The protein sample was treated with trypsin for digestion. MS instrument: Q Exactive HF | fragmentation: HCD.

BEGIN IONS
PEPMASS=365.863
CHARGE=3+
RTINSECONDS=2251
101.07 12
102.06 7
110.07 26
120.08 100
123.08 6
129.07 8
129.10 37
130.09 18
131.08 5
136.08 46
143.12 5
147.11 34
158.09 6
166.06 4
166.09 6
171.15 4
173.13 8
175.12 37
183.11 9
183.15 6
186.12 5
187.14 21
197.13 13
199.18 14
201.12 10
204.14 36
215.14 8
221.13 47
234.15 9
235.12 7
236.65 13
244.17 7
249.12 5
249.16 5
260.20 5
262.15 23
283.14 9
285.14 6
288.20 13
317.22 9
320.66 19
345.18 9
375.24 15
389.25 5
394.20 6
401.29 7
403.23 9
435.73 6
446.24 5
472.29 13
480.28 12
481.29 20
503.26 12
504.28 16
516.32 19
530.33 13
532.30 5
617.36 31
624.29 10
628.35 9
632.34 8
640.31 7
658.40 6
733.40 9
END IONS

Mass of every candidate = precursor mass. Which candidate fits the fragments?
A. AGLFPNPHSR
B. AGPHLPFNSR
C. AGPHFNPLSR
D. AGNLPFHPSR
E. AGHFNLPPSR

Choose C, AGPHFNPLSR.

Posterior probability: 99%
Marked peaks:
101.07 a2
110.07 H immonium
120.08 F immonium
129.07 b2
158.09 y1-NH3
175.12 y1
236.65 y4++
262.15 y2
375.24 y3
435.73 y7++
472.29 y4
624.29 b6
733.40 y6